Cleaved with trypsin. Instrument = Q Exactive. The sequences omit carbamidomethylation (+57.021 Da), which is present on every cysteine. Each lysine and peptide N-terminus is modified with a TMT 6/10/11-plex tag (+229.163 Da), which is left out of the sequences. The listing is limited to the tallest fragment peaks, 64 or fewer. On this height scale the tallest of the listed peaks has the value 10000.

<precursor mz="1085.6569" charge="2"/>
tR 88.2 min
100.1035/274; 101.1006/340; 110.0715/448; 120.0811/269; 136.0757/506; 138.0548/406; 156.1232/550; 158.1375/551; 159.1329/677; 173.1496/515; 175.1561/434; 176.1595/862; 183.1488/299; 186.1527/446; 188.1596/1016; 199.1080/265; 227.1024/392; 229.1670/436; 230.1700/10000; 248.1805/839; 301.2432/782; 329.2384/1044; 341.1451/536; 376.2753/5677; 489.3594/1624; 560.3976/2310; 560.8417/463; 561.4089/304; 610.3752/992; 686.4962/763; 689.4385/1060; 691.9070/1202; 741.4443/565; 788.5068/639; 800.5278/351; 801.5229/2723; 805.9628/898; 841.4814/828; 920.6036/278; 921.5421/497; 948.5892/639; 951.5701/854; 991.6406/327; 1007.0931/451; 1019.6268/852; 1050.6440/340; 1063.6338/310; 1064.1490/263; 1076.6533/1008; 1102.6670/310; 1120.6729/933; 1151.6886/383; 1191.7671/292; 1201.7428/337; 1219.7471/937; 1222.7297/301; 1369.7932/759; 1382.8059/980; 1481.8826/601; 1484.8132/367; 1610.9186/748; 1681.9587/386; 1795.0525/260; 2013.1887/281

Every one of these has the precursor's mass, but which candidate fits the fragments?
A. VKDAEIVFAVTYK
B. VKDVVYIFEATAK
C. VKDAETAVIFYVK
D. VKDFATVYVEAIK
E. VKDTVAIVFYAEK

VKDFATVYVEAIK (D).

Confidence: very high
Interpreted peaks: 120.0811: Imm-F, 136.0757: Imm-Y, 230.1700: cleaved tag, 301.2432: a_1, 329.2384: b_1, 376.2753: y_1, 489.3594: y_2, 560.3976: y_3, 560.8417: b_6++, 610.3752: b_7++, 686.4962: b_2, 689.4385: y_4, 691.9070: b_8++, 741.4443: b_9++, 788.5068: y_5, 801.5229: b_3, 805.9628: b_10++, 841.4814: b_11++, 921.5421: y_12++, 948.5892: b_4, 951.5701: y_6, 1019.6268: b_5, 1050.6440: y_7, 1076.6533: p-H2O++, 1102.6670: b_6-H2O, 1120.6729: b_6, 1151.6886: y_8, 1201.7428: b_7-H2O, 1219.7471: b_7, 1222.7297: y_9, 1369.7932: y_10, 1382.8059: b_8, 1481.8826: b_9, 1484.8132: y_11, 1610.9186: b_10, 1681.9587: b_11, 1795.0525: b_12